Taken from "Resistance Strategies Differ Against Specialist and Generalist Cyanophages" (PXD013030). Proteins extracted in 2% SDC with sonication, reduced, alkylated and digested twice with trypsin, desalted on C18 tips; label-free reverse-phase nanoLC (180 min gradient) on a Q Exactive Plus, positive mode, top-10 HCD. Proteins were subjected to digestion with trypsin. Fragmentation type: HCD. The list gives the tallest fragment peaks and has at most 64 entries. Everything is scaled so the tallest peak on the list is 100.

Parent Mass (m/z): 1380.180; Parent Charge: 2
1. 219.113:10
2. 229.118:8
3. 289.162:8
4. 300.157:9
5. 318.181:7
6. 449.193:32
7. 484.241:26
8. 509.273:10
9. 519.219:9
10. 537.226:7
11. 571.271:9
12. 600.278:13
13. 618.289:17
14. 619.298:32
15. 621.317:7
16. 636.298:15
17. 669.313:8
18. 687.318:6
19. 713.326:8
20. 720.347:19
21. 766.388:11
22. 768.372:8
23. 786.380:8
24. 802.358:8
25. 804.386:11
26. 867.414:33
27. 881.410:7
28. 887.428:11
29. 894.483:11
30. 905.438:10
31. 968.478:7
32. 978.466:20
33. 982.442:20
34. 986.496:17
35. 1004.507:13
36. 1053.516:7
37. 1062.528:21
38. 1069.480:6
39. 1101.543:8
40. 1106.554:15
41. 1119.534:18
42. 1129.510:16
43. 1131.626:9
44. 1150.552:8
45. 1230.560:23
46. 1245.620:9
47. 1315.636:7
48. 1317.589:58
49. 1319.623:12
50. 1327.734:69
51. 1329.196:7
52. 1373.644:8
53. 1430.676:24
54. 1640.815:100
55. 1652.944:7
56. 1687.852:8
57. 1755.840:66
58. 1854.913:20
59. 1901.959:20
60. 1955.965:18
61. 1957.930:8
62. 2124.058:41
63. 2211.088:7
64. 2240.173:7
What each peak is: 289.162 = y2 +NR; 449.193 = y3 +C[Carbamidomethyl]; 619.298 = y5 +GI; 720.347 = y6 +T; 867.414 = y7 +F; 982.442 = y8 +D; 1129.510 = y9 +F; 1230.560 = y10 +T; 1317.589 = y11 +S; 1430.676 = y12 +L; 1640.815 = y14 +PL; 1755.840 = y15 +D; 1854.913 = y16 +V; 1955.965 = y17 +T; 2124.058 = y19 +PA; 1062.528 = y19²⁺; 2211.088 = y20 +S; 219.113 = b2 +FA; 318.181 = b3 +V; 636.298 = b7; 804.386 = b9 +PA; 905.438 = b10 +T; 1004.507 = b11 +V; 1119.534 = b12 +D; 1053.516 = y19-H2O²⁺; 618.289 = b7-H2O; 786.380 = b9-H2O; 887.428 = b10-H2O; 986.496 = b11-H2O; 484.241 = int PATVD
Proposed peptide: FAVSGSSPATVDPLLSTFDFTGIC[Carbamidomethyl]NR
Estimated confidence: confident
Explained intensity: 65%
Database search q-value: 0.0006
Stretches of unproven order: F1-A2, S4-S6, P8-A9, P13-L14, G22-I23, N25-R26